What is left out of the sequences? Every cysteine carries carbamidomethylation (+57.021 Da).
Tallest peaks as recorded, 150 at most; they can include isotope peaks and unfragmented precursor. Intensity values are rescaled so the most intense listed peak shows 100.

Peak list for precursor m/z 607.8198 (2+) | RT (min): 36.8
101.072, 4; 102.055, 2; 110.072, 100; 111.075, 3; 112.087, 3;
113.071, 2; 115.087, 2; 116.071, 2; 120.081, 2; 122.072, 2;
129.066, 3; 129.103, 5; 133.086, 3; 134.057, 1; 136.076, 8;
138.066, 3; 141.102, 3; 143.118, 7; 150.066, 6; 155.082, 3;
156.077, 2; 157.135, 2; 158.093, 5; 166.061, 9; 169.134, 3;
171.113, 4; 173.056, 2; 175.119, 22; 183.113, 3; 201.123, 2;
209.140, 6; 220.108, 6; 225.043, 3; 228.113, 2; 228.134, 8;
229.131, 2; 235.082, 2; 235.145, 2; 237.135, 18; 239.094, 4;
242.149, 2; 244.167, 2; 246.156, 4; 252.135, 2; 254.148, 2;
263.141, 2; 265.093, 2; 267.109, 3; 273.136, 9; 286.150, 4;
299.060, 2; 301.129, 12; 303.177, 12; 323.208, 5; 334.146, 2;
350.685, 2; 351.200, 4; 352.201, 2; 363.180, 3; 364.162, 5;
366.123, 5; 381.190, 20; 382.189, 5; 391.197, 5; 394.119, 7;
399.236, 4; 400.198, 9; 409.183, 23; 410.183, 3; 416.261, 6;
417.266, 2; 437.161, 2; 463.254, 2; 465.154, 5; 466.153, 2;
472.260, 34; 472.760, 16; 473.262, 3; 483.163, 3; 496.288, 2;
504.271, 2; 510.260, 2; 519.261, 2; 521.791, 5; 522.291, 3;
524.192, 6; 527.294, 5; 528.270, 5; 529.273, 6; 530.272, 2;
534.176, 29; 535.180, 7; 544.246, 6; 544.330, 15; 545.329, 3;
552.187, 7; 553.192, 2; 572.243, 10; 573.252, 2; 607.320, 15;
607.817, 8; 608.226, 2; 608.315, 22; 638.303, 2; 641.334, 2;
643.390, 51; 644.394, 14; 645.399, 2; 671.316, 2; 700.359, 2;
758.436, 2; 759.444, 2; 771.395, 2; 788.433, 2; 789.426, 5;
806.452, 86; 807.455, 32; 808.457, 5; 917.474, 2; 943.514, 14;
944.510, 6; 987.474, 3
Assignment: GDVHYVQIGAR
Est. probability: 0.99
Mods: none; Mass error: +3.8 ppm; Matched intensity: 68%; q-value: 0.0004; Neutral mass: 1213.625 Da; Residues the ladder does not order: G1-D2
Fragment ions:
immonium Q 101.07
immonium H 110.07
immonium H+i 111.08
immonium R-NH3 112.09
int GA 129.07
immonium Y 136.08
int IG-CO 143.12
y(1)-NH3 158.09
int IG 171.11
b(2) 173.06
y(1) 175.12
int VH-CO 209.14
int VQ 228.13
y(2)-NH3 229.13
int YV-CO 235.15
int VH 237.14
int QI 242.15
y(2) 246.16
int YV 263.14
int HY-CO 273.14
y(3)-NH3 286.15
int HY 301.13
y(3) 303.18
a(4) 381.19
int YVQ 391.20
y(4)-NH3 399.24
int VHY 400.20
b(4) 409.18
b(4)+i 410.18
y(4) 416.26
y(4)+i 417.27
y(8)²⁺ 472.26
y(8)²⁺+i 472.76
y(8)²⁺+2i 473.26
y(9)²⁺ 521.79
y(9)²⁺+i 522.29
y(5)-NH3 527.29
b(5) 572.24
b(5)+i 573.25
parent²⁺ 607.82
y(6) 643.39
y(6)+i 644.39
y(6)+2i 645.40
b(6) 671.32
y(7)-NH3 789.43
y(7) 806.45
y(7)+i 807.46
y(7)+2i 808.46
y(8) 943.51
y(8)+i 944.51

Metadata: Digestion protease: trypsin. Acquisition details: instrument Q Exactive HF, fragmentation HCD.